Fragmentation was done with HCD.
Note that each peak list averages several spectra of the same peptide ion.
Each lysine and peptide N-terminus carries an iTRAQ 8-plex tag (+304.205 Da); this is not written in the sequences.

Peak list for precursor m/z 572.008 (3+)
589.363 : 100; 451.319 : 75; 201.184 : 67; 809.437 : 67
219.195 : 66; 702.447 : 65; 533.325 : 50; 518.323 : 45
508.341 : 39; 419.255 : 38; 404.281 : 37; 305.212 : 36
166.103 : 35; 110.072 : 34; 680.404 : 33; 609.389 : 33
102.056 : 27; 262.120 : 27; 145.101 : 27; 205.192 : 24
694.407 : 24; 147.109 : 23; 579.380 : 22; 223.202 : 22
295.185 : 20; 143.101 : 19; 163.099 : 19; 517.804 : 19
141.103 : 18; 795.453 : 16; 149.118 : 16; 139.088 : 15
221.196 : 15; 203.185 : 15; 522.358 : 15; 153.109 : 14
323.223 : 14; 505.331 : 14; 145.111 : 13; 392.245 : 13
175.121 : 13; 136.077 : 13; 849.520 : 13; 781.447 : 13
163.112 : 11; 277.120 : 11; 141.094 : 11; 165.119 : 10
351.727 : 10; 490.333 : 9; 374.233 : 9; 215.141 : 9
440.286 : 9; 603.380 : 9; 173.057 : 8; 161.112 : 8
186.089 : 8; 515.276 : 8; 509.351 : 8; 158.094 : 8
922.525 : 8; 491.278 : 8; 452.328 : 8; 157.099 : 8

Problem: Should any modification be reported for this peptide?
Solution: No reportable modification.

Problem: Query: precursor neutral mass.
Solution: 1713.002 Da. Working: subtract the proton mass 1.00728 from the m/z, then multiply by 3.

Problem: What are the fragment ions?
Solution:
- 305.21: cleaved tag
- 419.26: b1+
- 451.32: y1+
- 452.33: y1+ M+1
- 490.33: a2+
- 508.34: y2+
- 509.35: y2+ M+1
- 518.32: b2+
- 589.36: b3+
- 609.39: y3+
- 702.45: b4+
- 849.52: b5+

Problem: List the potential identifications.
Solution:
1. NVAIFNAATGK (prob. 0.99)

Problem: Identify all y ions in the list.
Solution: y1, y2 and y3.